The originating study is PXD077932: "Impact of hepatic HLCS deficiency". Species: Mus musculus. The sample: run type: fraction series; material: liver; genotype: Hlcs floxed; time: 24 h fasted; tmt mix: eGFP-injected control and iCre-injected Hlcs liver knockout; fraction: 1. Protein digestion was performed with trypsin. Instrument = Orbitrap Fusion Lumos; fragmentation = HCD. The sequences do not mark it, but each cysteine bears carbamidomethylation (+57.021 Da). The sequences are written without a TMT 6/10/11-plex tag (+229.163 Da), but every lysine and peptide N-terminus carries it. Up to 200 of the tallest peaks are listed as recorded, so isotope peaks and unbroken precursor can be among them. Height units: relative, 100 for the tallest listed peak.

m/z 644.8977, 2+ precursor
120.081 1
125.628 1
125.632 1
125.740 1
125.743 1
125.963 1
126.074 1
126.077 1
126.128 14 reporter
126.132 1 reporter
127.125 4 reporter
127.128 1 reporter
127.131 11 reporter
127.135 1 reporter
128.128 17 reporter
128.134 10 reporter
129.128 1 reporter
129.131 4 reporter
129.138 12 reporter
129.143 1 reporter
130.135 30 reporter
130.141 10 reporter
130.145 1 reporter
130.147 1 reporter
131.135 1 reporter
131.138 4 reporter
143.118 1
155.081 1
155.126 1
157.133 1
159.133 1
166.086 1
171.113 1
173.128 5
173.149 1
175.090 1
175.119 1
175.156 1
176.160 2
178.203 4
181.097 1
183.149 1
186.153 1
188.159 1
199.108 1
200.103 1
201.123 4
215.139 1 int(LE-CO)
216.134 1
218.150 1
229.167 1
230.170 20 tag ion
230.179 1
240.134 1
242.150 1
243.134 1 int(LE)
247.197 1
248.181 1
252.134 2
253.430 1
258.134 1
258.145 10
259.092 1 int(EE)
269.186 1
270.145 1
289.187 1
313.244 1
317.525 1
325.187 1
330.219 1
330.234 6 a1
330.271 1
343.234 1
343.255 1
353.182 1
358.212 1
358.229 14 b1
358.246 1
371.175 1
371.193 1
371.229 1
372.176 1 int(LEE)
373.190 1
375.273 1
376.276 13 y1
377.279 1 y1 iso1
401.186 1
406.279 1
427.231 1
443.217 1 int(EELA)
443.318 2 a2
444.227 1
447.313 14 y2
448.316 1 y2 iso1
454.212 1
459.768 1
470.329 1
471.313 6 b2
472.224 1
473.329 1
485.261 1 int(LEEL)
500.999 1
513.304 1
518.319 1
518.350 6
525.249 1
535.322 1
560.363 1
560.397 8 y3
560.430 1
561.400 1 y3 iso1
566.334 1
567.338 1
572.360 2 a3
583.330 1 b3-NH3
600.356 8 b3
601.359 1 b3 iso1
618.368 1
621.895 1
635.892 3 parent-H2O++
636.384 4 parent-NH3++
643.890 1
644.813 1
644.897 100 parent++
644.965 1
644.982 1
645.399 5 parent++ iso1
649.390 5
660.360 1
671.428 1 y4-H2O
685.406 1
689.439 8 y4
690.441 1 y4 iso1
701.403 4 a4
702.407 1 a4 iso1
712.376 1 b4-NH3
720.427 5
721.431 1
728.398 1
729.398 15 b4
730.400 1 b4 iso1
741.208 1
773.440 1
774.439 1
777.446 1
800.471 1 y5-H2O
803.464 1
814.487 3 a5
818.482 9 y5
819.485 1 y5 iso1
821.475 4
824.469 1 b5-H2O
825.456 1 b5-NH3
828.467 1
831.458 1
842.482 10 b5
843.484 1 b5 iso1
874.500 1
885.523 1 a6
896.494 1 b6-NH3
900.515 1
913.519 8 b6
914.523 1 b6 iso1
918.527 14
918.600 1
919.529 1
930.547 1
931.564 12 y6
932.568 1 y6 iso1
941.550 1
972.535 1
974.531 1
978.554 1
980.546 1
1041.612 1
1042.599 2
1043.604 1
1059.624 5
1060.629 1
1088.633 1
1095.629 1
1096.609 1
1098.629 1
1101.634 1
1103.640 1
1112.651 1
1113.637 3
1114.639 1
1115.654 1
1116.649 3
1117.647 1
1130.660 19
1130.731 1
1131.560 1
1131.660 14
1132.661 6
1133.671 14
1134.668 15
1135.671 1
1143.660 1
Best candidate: QLEELAK
Confidence in the match: near certain, 99%
Mods: only the fixed ones; Formula: C52[13C]8H103N11[15N]2O17; Theoretical neutral mass: 1287.7804 Da; Backbone bonds with an ion: 6 of 6; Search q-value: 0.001; Measured neutral mass: 1287.781 Da